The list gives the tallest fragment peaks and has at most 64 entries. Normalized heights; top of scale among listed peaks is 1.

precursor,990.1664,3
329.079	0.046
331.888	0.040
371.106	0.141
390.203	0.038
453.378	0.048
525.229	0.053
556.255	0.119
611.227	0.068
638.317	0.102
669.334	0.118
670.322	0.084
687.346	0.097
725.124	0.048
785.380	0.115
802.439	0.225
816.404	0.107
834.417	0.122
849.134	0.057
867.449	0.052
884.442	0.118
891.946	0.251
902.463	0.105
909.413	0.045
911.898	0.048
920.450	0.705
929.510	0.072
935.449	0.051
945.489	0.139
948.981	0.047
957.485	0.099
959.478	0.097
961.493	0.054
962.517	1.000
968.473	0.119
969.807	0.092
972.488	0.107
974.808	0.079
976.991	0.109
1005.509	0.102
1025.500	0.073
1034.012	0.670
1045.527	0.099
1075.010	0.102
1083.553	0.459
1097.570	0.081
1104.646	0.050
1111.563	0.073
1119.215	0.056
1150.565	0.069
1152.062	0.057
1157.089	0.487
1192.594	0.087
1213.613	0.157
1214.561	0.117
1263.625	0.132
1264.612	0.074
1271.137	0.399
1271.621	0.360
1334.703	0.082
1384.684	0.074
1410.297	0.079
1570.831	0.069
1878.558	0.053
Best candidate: EAGGIDLFVGGIGPDGHIAFNEPGSSLVSR, strong, 90%
Calculated monoisotopic mass: 2967.4726 Da
Mass error: +1.6 ppm
Explained intensity: 56%
Source protein: Glucosamine-6-phosphate deaminase 2 (GNPDA2, Q8TDQ7)
Location: 127-156
Taxon: Homo sapiens
Order taken from the database: E1-A2, G3-I5, P14-I18, N21-E22, P23-R30
Fragment ions: y8+ at 802.439 | y10+ at 1045.527 | y11+ at 1192.594 | y12+ at 1263.625 | y17++ at 891.946 | y18++ at 920.450 | y19++ at 976.991 | y20++ at 1005.509 | y21++ at 1034.012 | y22++ at 1083.553 | y23++ at 1157.089 | y24++ at 1213.613 | y25++ at 1271.137 | y28++ at 1384.684 | b9+ at 902.463 | b10+ at 959.478 | y16-H2O++ at 834.417 | y19-NH3++ at 968.473 | y21-NH3++ at 1025.500 | b6-H2O+ at 525.229 | b7-H2O+ at 638.317 | b8-H2O+ at 785.380 | b9-H2O+ at 884.442 | b12-H2O+ at 1111.563 | b22-H2O++ at 1075.010 | b24-H2O++ at 1152.062

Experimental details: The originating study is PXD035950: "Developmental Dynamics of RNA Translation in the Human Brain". The sample analysed here came from Homo sapiens. Protein digestion was performed with trypsin. Instrument: LTQ Orbitrap Velos (fragmentation by CID).